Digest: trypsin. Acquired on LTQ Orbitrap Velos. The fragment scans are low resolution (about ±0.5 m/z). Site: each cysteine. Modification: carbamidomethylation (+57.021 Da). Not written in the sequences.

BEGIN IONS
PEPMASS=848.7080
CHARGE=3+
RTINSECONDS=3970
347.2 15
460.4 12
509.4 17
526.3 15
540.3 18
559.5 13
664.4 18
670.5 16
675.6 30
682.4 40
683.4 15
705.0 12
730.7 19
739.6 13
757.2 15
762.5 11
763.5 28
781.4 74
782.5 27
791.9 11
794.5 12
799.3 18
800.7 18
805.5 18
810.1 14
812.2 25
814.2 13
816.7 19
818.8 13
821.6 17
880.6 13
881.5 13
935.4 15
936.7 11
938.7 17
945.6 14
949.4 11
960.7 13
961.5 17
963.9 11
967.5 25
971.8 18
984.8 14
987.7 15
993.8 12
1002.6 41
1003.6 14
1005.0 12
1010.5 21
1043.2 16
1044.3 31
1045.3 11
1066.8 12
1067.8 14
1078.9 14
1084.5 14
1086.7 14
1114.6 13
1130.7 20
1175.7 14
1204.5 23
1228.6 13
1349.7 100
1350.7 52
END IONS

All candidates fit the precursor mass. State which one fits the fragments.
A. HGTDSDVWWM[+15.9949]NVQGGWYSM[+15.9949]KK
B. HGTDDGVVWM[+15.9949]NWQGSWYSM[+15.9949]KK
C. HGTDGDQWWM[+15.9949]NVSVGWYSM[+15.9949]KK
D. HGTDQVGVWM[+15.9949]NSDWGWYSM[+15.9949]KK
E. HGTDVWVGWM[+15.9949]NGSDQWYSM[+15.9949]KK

Option: B; peptide: HGTDDGVVWM[+15.9949]NWQGSWYSM[+15.9949]KK.

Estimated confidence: 0.99
Fragment assignments: 781.4 (b8) | 1002.6 (y8) | 682.4 (b7) | 782.5 (b8 13C) | 967.5 (b9) | 1204.5 (y20++) | 1130.7 (y9) | 800.7 (b14++) | 509.4 (y4) | 683.4 (b7 13C) | 526.3 (b5) | 945.6 (y7) | 1175.7 (y19++) | 1067.8 (y17++) | 1003.6 (y8 13C) | 1228.6 (b11) | 1114.6 (b10)